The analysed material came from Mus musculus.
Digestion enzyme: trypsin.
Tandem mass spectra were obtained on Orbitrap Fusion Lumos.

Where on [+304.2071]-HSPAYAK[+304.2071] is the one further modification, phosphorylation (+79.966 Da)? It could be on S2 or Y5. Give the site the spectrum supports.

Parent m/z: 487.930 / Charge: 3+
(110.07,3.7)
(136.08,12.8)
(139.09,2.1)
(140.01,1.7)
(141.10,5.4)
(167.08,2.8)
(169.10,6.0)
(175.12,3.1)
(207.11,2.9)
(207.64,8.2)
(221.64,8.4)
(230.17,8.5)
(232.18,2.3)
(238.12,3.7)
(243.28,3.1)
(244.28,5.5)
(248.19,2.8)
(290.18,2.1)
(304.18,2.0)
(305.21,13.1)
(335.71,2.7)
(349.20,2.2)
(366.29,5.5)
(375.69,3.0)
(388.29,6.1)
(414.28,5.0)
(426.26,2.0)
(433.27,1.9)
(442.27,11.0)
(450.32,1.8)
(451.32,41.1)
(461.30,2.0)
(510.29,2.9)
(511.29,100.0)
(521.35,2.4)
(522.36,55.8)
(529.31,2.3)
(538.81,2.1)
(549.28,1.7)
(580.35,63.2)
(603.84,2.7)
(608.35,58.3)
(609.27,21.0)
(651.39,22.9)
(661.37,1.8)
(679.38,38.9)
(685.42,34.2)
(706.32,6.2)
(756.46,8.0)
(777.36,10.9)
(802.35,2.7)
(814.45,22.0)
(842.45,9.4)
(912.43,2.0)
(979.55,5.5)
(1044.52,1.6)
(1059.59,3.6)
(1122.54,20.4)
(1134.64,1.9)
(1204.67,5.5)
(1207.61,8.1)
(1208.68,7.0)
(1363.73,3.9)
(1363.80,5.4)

So it is S2: [+304.2071]-HS[+79.9663]PAYAK[+304.2071]. Evidence: b2 at 609.27, y3 at 685.42 and b4 at 777.36. Fits S2. Does not fit Y5.

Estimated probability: 0.99
Labelled peaks:
| m/z | ion |
|---|---|
| 110.07 | immonium H |
| 136.08 | immonium Y |
| 141.10 | int PA-CO |
| 169.10 | int PA |
| 221.64 | b1++ |
| 305.21 | whole tag |
| 414.28 | a1 |
| 442.27 | b1 |
| 451.32 | y1 |
| 511.29 | b2-H3PO4 |
| 522.36 | y2 |
| 608.35 | b3-H3PO4 |
| 609.27 | b2 |
| 679.38 | b4-H3PO4 |
| 685.42 | y3 |
| 706.32 | b3 |
| 756.46 | y4 |
| 777.36 | b4 |
| 842.45 | b5-H3PO4 |